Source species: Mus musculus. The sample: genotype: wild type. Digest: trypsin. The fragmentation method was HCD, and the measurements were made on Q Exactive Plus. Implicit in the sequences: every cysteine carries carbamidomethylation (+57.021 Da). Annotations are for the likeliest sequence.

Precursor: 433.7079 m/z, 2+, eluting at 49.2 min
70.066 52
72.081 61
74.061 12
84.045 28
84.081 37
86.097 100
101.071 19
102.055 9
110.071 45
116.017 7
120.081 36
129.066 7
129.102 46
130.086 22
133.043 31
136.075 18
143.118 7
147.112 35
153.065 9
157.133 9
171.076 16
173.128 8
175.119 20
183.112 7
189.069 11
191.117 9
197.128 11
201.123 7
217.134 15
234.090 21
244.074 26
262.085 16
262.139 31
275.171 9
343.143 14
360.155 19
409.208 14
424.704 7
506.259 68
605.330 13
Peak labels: 147.11 is y1+ +K, 262.14 is y2+ +D, 409.21 is y3+ +F, 506.26 is y4+ +P, 605.33 is y5+ +V, 262.09 is b2+ +CT, 129.10 is y1-H2O+, 130.09 is y1-NH3+, 244.07 is b2-H2O+, 343.14 is b3-H2O+, 133.04 is a1+, 234.09 is a2+, 424.70 is precursor-H2O++, 173.13 is internal TV-CO, 183.11 is internal TV-H2O, 197.13 is internal VP, 201.12 is internal TV, 360.16 is internal PFD, 70.07 is Imm-P, 72.08 is Imm-V, 74.06 is Imm-T, 84.08 is Imm-K-NH3, 120.08 is Imm-F
First choice: CTVPFDK
Reliability: firm, 99%
Alternatives: none
PTMs: only the fixed ones | Chemical formula: C38H59N9O12S | Precursor mass error: +1.0 ppm | Bond coverage: 5 of 6 | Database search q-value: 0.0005 | From protein: SRA stem-loop-interacting RNA-binding protein, mitochondrial (Slirp, Q9D8T7) | Position in protein: 48-54 | Measured neutral mass: 865.401 Da | Residues whose order the peaks leave open: C1-T2